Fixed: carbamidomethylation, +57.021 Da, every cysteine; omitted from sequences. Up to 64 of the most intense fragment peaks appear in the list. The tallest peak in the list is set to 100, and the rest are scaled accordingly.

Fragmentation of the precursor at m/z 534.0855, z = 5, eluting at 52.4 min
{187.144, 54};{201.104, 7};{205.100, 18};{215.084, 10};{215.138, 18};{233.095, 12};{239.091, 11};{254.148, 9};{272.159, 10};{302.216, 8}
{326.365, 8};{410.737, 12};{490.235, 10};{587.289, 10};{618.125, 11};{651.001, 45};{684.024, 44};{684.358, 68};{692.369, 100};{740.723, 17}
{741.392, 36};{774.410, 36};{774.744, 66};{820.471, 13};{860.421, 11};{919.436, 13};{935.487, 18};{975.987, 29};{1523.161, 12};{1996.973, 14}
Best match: MTLTGIVSWGRGCALKDKPGVYTR [90%]
Monoisotopic mass: 2665.3832 Da | Error: +2.9 ppm | Intensity explained: 79% | Protein's organism: Homo sapiens
Matched peaks:
y6	692.369
y7	820.471
y7++	410.737
y8	935.487
y17++	975.987
y17+++	651.001
y18+++	684.024
y20+++	740.723
y21+++	774.410
b2	233.095
b2-H2O	215.084
a2	205.100
internal TL-CO	187.144
internal TL	215.138
internal PGV	254.148
internal LTG	272.159
y18+++ iso1	684.358
y21+++ iso1	774.744

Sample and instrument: Organism(s): Homo sapiens. Protein cleavage by trypsin. MS2 fragmentation method: HCD.